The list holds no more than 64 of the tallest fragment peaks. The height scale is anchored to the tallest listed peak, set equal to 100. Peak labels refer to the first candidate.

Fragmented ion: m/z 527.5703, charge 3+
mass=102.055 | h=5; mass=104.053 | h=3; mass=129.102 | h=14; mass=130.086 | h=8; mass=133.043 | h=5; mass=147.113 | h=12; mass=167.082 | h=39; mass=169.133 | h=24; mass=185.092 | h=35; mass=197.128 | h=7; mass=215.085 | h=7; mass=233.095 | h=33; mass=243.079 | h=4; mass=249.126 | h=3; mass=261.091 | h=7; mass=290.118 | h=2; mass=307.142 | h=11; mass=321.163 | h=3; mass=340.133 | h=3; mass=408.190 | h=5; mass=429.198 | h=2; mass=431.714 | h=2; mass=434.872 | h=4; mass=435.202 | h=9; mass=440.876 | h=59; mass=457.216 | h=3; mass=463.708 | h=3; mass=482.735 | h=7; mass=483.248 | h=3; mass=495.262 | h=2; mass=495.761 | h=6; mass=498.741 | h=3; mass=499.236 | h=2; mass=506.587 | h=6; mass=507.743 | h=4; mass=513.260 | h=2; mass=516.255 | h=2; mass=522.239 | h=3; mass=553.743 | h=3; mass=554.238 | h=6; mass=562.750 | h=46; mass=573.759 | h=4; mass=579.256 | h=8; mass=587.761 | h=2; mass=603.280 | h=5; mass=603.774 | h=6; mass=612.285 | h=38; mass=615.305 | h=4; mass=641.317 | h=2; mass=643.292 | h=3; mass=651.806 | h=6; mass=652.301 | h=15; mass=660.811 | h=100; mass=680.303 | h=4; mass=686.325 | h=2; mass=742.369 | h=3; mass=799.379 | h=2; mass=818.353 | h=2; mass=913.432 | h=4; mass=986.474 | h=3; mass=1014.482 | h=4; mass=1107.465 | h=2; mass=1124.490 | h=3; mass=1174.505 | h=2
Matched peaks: {"147.113": "y1 +K", "307.142": "y2 +C(+57.02)", "408.190": "y3 +T", "522.239": "y4 +N", "579.256": "y5 +G", "680.303": "y6 +T", "482.735": "y8 2+ +RQ", "1124.490": "y9 +C(+57.02)", "562.750": "y9 2+", "612.285": "y10 2+ +V", "660.811": "y11 2+ +P", "440.876": "y11 3+", "261.091": "b2 +EM", "457.216": "b4 +PV", "129.102": "y1-H2O", "130.086": "y1-NH3", "290.118": "y2-NH3", "1107.465": "y9-NH3", "553.743": "y9-H2O 2+", "554.238": "y9-NH3 2+", "603.280": "y10-H2O 2+", "603.774": "y10-NH3 2+", "651.806": "y11-H2O 2+", "652.301": "y11-NH3 2+", "243.079": "b2-H2O", "340.133": "b3-H2O", "102.055": "a1", "233.095": "a2", "169.133": "internal-PV-CO", "197.128": "internal-PV", "513.260": "internal-PVC(+57.02)R", "641.317": "internal-PVC(+57.02)RQ", "742.369": "internal-PVC(+57.02)RQT", "104.053": "immonium M", "133.043": "immonium C(cam)"}
Top hit: EMPVC(+57.02)RQTGNTC(+57.02)K (confidence 0.99)
Modified residues: carbamidomethylation on C5 and carbamidomethylation on C12
Precursor error: -0.9 ppm
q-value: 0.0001
Protein: Synaptophysin (SYP, P08247)
Neutral mass: 1579.689 Da

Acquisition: The origin of the sample is Homo sapiens. Recorded for this sample: material: brain; extract: sarkosyl-insoluble fraction; method: label-free LC-MS/MS, Q Exactive Plus. Cleaved with trypsin. Note that fragmentation was by HCD.